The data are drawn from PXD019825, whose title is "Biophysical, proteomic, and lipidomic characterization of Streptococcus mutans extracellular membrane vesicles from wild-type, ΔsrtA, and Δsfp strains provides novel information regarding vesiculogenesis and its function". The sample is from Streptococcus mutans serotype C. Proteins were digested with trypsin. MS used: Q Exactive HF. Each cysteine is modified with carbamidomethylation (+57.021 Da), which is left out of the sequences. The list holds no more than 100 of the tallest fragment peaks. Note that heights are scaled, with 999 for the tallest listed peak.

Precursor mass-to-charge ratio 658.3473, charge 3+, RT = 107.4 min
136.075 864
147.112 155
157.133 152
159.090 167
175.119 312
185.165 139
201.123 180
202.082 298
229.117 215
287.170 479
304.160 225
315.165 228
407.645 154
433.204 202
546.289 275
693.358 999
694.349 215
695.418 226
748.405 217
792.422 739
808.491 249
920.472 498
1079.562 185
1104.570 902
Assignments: 175.119 [y1] | 304.160 [y2] | 433.204 [y3] | 546.289 [y4] | 693.358 [y5] | 792.422 [y6] | 920.472 [y7] | 1104.570 [y9] | 202.082 [b3] | 315.165 [b4] | 287.170 [a4] | 201.123 [internal VE-CO] | 229.117 [internal VE]
Shortlist:
1. SGGLVEVLNPSQVFLEER (99%)
Theoretical neutral mass: 1972.0266 Da
Explained intensity: 67%
Cleavages seen: 10 of 17
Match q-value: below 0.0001
Protein match: DNA repair protein RadA (radA, A0AAX1K1T7)
Protein positions: 280-297
Species: Streptococcus mutans